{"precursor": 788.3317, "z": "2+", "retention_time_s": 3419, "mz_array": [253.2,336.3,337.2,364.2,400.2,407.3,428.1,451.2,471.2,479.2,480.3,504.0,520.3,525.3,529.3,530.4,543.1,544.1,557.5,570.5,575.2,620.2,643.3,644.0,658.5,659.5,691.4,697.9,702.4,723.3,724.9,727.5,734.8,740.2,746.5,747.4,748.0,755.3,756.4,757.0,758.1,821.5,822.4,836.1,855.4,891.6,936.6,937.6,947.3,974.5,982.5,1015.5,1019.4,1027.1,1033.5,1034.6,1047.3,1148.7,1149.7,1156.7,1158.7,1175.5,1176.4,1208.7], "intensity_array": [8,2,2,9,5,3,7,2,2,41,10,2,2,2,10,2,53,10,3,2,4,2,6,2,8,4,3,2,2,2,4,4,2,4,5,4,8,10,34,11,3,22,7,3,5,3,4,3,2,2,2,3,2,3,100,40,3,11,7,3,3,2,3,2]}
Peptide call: C[Pyro-carbamidomethyl]M[Oxidation]HDPDYEQLLR
Confidence in the match: 0.90
Mods: cyclised carbamidomethylation on C1 and oxidation on M2
Bonds covered: 7 of 11
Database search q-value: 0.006
Species: Sus scrofa
Precursor neutral mass: 1574.649 Da
Order not fixed by the main ion series: C1-H3, L10-R12
Ion assignments: y4 = 529.3; y5 = 658.5; y6 = 821.5; y7 = 936.6; y8 = 1033.5; y9 = 1148.7; b3 = 428.1; b4 = 543.1; b6 = 755.3; b8 = 1047.3; b9 = 1175.5; y8-H2O = 1015.5; a3 = 400.2; a8 = 1019.4; y4 isotope = 530.4; b4 isotope = 544.1; y5 isotope = 659.5; y6 isotope = 822.4; y7 isotope = 937.6; y8 isotope = 1034.6; y9 isotope = 1149.7

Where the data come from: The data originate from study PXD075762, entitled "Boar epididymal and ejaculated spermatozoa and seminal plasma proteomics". The sample was obtained from Sus scrofa domesticus. The study characterises the proteomes of boar epididymal spermatozoa, ejaculated spermatozoa and seminal plasma to identify seminal plasma proteins bound to ejaculated sperm. Pooled samples from several boars were separated by SDS-PAGE into 20 gel bands each, and each band was analysed by nanoLC-MS/MS, in technical triplicate for the sperm samples. enzyme=trypsin. MS/MS on LTQ Orbitrap Velos, fragmentation by CID. Fragments were measured at unit resolution, so match them within 0.5 m/z.